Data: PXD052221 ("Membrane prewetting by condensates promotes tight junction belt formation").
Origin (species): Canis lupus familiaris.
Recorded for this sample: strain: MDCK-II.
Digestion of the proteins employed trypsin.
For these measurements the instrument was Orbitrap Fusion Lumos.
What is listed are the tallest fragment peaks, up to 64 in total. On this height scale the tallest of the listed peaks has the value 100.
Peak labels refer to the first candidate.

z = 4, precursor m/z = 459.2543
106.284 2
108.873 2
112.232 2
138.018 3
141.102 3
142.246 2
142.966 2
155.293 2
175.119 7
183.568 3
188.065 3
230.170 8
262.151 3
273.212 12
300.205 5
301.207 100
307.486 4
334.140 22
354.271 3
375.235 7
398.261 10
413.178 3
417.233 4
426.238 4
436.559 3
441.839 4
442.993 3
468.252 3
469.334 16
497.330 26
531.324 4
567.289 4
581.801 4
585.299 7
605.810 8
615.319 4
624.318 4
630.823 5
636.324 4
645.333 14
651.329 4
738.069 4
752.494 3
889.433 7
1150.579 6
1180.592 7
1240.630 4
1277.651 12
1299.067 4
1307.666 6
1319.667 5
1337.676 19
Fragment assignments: 175.119 = y(1); 262.151 = y(2); 375.235 = y(3); 531.324 = y(5); 585.299 = y(11)++; 1240.630 = y(12); 1337.676 = y(13); 301.207 = b(1); 398.261 = b(2); 497.330 = b(3); 1319.667 = y(13)-H2O; 273.212 = a(1); 469.334 = a(3); 230.170 = tag ion
Candidates, best first:
#1 [TMT6plex]-APVPASELLASGVLSR with a calcium ion in place of two protons (+37.947 Da); the site is not settled (prob. 90%)
Protein match: Plectin (PLEC, A0A8I3N0L9) | Protein positions: 3389-3404 | Neutral mass: 1832.988 Da